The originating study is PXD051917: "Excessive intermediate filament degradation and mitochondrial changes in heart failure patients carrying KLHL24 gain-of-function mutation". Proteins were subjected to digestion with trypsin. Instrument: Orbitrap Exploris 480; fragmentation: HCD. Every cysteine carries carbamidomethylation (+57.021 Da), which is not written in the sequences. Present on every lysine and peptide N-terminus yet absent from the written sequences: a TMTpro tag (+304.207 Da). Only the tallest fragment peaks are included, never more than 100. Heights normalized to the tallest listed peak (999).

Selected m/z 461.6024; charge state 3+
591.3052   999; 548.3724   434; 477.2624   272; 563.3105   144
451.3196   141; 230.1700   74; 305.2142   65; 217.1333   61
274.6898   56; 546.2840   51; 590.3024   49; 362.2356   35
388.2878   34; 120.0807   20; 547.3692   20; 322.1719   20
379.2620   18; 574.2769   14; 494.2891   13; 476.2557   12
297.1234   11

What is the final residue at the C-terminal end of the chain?
Lysine, symbol K.

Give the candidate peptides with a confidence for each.
GDNPFPK
Match confidence: 99%

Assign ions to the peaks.
- y1, 451.3196
- y2, 548.3724
- y2^2+, 274.6898
- b1, 362.2356
- b2, 477.2624
- b3, 591.3052
- b3-NH3, 574.2769
- a3, 563.3105
- imm. F, 120.0807
- whole tag, 305.2142

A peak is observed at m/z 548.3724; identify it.
Identity of m/z 548.3724: y2 - the last 2 residues (PK), charge 1+.

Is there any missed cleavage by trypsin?
Count: 0.